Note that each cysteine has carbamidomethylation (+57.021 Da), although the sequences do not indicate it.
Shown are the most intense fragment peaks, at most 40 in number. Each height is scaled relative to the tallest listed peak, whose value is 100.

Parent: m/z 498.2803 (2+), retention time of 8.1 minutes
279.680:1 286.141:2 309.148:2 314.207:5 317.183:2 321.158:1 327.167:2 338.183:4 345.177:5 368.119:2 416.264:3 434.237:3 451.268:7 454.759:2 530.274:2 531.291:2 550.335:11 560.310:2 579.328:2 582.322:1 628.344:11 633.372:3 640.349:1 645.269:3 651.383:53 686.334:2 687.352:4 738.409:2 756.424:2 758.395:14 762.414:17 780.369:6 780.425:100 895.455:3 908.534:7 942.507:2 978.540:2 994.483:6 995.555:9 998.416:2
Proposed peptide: SKETVLYR, 99%
Molecular formula: C44H74N12O14 | Precursor error: +1.3 ppm | Cleavages seen: 6 of 7 | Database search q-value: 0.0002
Peak identities: 780.425 -> y6, 651.383 -> y5, 762.414 -> y6-H2O, 550.335 -> y4, 995.555 -> precursor, 451.268 -> y3, 345.177 -> b3, 314.207 -> int(TVL), 338.183 -> y2, 633.372 -> y5-H2O, 434.237 -> y3-NH3, 454.759 -> y7^2+, 327.167 -> b3-H2O, 317.183 -> a3, 321.158 -> y2-NH3

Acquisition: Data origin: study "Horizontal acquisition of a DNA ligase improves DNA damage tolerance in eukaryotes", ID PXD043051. Sample species: Adineta vaga. Conditions of this sample: material: whole animal soluble protein extract. Digested with trypsin. Instrument used: timsTOF Pro.